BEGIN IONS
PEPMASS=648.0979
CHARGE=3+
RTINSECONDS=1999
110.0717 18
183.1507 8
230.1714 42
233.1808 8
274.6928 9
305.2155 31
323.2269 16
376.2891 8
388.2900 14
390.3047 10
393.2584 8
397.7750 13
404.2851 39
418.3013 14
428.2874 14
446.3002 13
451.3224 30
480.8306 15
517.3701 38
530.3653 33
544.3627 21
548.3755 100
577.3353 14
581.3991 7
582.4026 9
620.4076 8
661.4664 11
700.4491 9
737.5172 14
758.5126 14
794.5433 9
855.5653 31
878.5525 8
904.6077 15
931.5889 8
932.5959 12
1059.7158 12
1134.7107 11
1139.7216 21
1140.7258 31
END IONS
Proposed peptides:
  (+304.21)-K(+304.21)GPPVPPLPK(+304.21), probability 99%
Theoretical neutral mass: 1941.2597 Da
Error: +6.3 ppm
Bonds covered: 8 of 9
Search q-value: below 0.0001
Residues whose order the peaks leave open: P4-V5
Fragment assignments: 274.6928: y2++, 305.2155: tag ion, 397.7750: b2++, 428.2874: y5++, 446.3002: b3++, 451.3224: y1, 530.3653: y2-H2O, 544.3627: b5++, 548.3755: y2, 661.4664: y3, 737.5172: b1, 758.5126: y4, 794.5433: b2, 855.5653: y5

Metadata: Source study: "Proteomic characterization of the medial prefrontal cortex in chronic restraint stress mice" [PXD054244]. The sample was sourced from Mus musculus. Experimental condition: material: medial prefrontal cortex. The protease here was trypsin. Acquisition was done on Orbitrap Fusion Lumos.